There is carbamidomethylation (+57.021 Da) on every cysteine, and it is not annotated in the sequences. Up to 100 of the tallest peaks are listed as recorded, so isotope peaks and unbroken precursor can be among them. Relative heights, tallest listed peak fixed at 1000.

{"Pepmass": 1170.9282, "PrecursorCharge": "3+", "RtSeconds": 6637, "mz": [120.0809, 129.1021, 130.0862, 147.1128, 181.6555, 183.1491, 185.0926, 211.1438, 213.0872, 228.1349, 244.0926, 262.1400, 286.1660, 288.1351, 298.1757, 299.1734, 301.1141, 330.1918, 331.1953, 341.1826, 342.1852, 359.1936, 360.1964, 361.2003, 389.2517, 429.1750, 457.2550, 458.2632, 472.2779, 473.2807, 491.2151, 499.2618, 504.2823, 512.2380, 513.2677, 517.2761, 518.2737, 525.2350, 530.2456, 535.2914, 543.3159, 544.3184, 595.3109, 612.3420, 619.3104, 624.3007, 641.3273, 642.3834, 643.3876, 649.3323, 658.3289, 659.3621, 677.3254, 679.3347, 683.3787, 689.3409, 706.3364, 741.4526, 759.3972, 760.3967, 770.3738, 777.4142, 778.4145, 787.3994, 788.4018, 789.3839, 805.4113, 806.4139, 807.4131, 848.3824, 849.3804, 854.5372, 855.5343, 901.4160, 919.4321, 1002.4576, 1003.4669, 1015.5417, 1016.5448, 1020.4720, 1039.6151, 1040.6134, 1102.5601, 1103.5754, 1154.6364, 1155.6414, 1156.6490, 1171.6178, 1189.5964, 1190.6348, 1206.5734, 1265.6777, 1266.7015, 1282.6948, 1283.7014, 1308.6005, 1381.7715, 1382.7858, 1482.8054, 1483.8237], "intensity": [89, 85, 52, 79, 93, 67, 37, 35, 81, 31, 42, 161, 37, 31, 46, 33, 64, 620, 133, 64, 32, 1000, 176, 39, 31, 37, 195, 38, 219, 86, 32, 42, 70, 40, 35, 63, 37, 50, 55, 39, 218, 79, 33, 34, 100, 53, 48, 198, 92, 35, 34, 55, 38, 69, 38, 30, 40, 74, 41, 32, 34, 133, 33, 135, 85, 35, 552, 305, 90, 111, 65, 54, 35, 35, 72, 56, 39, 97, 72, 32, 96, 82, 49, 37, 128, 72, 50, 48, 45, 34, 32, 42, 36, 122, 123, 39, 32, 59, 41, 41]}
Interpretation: KFLDDSVPLSSGSFGDATGFTVQDGQLVVALPDK
Reliability: high, 99%
Competing matches: none
Mods: none | Chemical formula: C157H244N38O53 | Precursor error: +1.8 ppm | Matched intensity: 67% | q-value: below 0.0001 | Protein: Malate synthase G (glcB, P9WK17) | Species: Mycobacterium tuberculosis | Precursor neutral mass: 3509.763 Da | Order taken from the database: K1-L3, P8-L9, G12-F20, G25-Q26
Interpreted peaks: 147.1128 (y1) | 262.1400 (y2) | 359.1936 (y3) | 472.2779 (y4) | 543.3159 (y5) | 642.3834 (y6) | 741.4526 (y7) | 854.5372 (y8) | 1039.6151 (y10) | 1154.6364 (y11) | 1282.6948 (y12) | 1381.7715 (y13) | 1482.8054 (y14) | 389.2517 (b3) | 504.2823 (b4) | 619.3104 (b5) | 706.3364 (b6) | 805.4113 (b7) | 1015.5417 (b9) | 595.3109 (b11^2) | 129.1021 (y1-H2O) | 130.0862 (y1-NH3) | 341.1826 (y3-H2O) | 1265.6777 (y12-NH3) | 787.3994 (b7-H2O) | 658.3289 (b13-H2O^2) | 777.4142 (a7) | 183.1491 (int PL-CO) | 185.0926 (int PD-CO) | 211.1438 (int PL) | 213.0872 (int PD) | 228.1349 (int VQ) | 244.0926 (int QD) | 298.1757 (int PLS) | 299.1734 (int GQL) | 301.1141 (int QDG) | 429.1750 (int QDGQ) | 491.2151 (int FLDD) | 120.0809 (imm F) | 342.1852 (y3-H2O+i) | 360.1964 (y3+i) | 361.2003 (y3+2i) | 473.2807 (y4+i) | 544.3184 (y5+i) | 643.3876 (y6+i) | 778.4145 (a7+i) | 788.4018 (b7-H2O+i) | 806.4139 (b7+i) | 807.4131 (b7+2i) | 855.5343 (y8+i) | 1016.5448 (b9+i) | 1040.6134 (y10+i) | 1155.6414 (y11+i) | 1156.6490 (y11+2i) | 1283.7014 (y12+i)

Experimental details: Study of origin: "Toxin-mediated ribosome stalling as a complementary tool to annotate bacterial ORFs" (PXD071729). The sample was prepared from Mycobacterium tuberculosis H37Rv. The peptides result from digestion with trypsin. Measured on Orbitrap Eclipse.